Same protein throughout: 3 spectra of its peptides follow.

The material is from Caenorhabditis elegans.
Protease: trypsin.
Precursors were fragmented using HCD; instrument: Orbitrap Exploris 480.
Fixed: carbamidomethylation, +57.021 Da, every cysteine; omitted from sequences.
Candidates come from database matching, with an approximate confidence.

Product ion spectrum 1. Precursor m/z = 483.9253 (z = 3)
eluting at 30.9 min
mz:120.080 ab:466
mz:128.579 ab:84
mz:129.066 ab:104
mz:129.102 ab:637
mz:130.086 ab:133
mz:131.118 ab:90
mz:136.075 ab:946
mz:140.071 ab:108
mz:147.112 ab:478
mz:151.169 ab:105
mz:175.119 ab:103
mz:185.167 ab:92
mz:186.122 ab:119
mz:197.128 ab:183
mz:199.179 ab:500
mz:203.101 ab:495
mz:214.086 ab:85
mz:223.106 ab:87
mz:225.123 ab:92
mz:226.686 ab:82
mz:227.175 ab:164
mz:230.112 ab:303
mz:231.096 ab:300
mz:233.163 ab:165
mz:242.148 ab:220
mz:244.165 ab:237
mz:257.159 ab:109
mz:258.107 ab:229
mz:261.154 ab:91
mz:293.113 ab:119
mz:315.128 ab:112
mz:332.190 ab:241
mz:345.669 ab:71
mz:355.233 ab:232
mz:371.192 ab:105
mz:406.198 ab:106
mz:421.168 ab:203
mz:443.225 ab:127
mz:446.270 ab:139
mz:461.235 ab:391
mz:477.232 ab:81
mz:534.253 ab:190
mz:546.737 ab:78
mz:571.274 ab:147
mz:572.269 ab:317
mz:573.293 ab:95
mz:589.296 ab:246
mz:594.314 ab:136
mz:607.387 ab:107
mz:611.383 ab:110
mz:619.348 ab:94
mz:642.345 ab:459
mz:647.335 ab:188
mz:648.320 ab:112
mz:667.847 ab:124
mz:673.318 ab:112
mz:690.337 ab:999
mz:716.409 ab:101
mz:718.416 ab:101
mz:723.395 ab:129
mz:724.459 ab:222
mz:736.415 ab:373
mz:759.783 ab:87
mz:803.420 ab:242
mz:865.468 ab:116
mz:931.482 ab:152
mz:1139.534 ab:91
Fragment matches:
147.112,y1
332.190,y3
461.235,y4
589.296,y5
690.337,y6
345.669,y6^2+
803.420,y7
227.175,b2
355.233,b3
647.335,b5
129.102,y1-H2O
130.086,y1-NH3
257.159,y2-H2O
443.225,y4-H2O
571.274,y5-H2O
572.269,y5-NH3
673.318,y6-NH3
199.179,a2
315.128,internal QEG
371.192,internal LQE
406.198,internal EYI
421.168,internal QEY
534.253,internal LQEY
136.075,imm. Y
Assignment: ILQEYITQEGQK
Estimated probability: 0.99
Other possibilities: none found

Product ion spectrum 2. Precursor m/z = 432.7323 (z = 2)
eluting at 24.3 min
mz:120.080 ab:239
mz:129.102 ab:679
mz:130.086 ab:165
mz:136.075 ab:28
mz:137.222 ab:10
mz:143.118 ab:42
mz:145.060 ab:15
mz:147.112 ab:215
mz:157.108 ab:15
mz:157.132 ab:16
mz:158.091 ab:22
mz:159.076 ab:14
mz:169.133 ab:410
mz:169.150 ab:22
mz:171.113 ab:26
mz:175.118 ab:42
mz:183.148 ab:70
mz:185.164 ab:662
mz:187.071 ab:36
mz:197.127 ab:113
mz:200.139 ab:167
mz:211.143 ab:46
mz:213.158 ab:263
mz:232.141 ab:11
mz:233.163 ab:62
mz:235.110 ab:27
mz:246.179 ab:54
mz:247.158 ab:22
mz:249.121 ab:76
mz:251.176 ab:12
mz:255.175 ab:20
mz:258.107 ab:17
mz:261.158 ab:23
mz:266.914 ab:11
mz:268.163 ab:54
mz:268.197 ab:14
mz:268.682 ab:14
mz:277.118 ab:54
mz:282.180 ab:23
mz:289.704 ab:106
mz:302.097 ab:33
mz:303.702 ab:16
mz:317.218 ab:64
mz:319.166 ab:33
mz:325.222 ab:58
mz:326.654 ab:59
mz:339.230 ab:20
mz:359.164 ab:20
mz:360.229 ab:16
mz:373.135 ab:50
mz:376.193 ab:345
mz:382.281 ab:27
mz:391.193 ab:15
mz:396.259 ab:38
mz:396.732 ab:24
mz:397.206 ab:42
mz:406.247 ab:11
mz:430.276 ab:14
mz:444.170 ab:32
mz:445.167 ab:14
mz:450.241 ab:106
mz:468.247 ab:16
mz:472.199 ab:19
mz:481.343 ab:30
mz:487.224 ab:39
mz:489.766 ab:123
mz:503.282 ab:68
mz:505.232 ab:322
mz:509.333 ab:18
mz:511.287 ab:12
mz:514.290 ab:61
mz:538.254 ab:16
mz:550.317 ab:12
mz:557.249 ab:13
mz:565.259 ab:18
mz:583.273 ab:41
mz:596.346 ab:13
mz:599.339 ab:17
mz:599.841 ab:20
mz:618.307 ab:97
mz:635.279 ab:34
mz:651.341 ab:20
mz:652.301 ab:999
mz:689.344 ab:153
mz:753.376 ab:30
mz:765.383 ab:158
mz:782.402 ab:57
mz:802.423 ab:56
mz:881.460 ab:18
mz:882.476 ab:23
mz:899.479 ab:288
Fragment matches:
175.118,y1
232.141,y2
319.166,y3
376.193,y4
505.232,y5
652.301,y6
326.654,y6^2+
765.383,y7
213.158,b2
360.229,b3
157.108,y1-H2O
158.091,y1-NH3
359.164,y4-NH3
487.224,y5-H2O
635.279,y6-NH3
185.164,a2
145.060,internal GS
159.076,internal EG-CO
187.071,internal EG
233.163,internal LF-CO
249.121,internal FE-CO
261.158,internal LF
277.118,internal FE
120.080,imm. F
Assignment: VLFEGSGR
Estimated probability: 0.99
Other possibilities: none found

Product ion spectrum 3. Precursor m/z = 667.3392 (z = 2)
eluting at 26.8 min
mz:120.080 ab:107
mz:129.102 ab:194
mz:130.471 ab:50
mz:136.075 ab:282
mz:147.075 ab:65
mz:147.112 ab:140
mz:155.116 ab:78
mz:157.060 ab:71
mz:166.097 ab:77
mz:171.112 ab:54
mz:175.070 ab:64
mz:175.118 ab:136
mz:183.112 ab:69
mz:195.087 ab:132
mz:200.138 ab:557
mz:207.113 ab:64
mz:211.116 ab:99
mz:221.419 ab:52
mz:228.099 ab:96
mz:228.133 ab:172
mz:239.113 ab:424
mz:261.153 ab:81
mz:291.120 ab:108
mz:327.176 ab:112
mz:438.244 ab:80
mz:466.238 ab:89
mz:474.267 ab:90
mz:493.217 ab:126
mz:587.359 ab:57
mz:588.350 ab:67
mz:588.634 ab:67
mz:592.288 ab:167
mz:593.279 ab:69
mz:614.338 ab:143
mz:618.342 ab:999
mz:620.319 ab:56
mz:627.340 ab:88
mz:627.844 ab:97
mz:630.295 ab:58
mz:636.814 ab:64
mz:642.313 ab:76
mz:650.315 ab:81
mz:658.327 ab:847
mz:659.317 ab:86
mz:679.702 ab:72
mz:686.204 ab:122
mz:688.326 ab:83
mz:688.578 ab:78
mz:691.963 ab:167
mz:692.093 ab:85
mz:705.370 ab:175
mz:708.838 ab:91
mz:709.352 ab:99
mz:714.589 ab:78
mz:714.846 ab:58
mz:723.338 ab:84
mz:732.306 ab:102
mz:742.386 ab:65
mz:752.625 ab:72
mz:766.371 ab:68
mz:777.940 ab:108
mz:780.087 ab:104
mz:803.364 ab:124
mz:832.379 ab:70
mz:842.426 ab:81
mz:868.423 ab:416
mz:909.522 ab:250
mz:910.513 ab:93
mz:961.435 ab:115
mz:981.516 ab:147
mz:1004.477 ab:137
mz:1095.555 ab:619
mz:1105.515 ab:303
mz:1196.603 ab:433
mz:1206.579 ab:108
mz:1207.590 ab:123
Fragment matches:
175.118,y1
493.217,y4
592.288,y5
705.370,y6
868.423,y7
981.516,y8
1095.555,y9
1196.603,y10
239.113,b2
466.238,b4
742.386,b6
211.116,a2
438.244,a4
658.327,prec-H2O^2+
136.075,imm. Y
Assignment: HTNIYLVSACR
Estimated probability: 0.99
Other possibilities: none found

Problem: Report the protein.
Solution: AP-1 complex subunit mu-1-I (unc-101, P35602).

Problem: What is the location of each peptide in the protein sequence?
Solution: HTNIYLVSACR (62-72), ILQEYITQEGQK (130-141), VLFEGSGR (217-224).

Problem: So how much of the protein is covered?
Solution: 31 of 422 residues (7%).